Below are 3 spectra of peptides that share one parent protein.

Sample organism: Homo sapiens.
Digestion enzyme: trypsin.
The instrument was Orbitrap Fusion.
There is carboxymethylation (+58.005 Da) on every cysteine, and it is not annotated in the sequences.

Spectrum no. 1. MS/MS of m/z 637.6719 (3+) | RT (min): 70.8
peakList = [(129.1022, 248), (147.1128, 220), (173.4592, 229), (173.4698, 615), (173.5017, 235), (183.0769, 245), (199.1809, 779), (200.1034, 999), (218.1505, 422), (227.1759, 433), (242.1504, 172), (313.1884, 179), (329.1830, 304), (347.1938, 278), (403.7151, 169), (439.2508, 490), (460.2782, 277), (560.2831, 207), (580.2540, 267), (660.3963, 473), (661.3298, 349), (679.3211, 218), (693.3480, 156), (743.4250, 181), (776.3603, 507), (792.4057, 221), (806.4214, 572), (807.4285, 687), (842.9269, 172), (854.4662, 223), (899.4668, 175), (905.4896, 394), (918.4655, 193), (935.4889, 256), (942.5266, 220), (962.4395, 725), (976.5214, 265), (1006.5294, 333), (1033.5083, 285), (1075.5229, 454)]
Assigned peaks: 147.11 (y1) | 218.15 (y2) | 347.19 (y3) | 460.28 (y4) | 660.40 (y6) | 807.43 (y7) | 935.49 (y8) | 1006.53 (y9) | 842.93 (y15++) | 899.47 (y16++) | 227.18 (b2) | 806.42 (b7) | 403.72 (b7++) | 905.49 (b8) | 976.52 (b9) | 129.10 (y1-H2O) | 329.18 (y3-H2O) | 918.47 (y8-NH3) | 942.53 (y9-CH4SO) | 199.18 (a2) | 200.10 (int(AQ))
What it could be:
1. ILEAHQNVAQM(+15.99)SLIEAK 0.99

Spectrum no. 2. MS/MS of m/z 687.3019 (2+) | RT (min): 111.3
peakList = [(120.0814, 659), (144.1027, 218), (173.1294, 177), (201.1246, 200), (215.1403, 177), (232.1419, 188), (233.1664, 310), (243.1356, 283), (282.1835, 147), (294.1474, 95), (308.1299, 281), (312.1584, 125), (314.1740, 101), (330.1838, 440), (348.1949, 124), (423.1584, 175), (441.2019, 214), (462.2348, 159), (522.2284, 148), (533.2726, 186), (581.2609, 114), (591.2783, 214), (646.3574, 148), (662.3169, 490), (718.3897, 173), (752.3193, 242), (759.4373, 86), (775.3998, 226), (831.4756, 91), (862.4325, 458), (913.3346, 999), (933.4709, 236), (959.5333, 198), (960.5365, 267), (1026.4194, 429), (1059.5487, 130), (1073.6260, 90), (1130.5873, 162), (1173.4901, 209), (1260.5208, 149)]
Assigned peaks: 308.13 (y2) | 423.16 (y3) | 522.23 (y4) | 752.32 (y6) | 913.33 (y7) | 1026.42 (y8) | 1173.49 (y9) | 1260.52 (y10) | 201.12 (b2) | 348.19 (b3) | 330.18 (b3-H2O) | 173.13 (a2) | 120.08 (immonium F)
What it could be:
1. LSFICTEVDCK 0.99

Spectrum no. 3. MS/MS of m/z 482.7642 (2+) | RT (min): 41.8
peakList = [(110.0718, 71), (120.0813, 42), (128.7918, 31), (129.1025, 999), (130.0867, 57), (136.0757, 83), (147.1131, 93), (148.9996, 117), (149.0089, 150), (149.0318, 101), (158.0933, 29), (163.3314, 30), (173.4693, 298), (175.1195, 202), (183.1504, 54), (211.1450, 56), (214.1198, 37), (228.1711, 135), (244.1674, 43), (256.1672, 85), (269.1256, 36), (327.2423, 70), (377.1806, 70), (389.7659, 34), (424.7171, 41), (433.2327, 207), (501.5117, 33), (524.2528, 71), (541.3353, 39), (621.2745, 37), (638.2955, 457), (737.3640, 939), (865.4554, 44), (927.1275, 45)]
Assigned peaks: 175.12 (y1) | 377.18 (y3) | 524.25 (y4) | 638.30 (y5) | 737.36 (y6) | 865.46 (y7) | 433.23 (y7++) | 228.17 (b2) | 327.24 (b3) | 158.09 (y1-NH3) | 621.27 (y5-NH3) | 424.72 (y7-NH3++) | 211.15 (b2-NH3) | 214.12 (int(VN)) | 120.08 (immonium F)
What it could be:
1. VKVNFSDR 0.99

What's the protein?
Fermitin family homolog 2 (FERMT2, Q96AC1).

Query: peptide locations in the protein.
VKVNFSDR (111-118), ILEAHQNVAQMSLIEAK (539-555), LSFICTEVDCK (634-644).

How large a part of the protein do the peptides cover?
Coverage = 36/680 residues = 5%.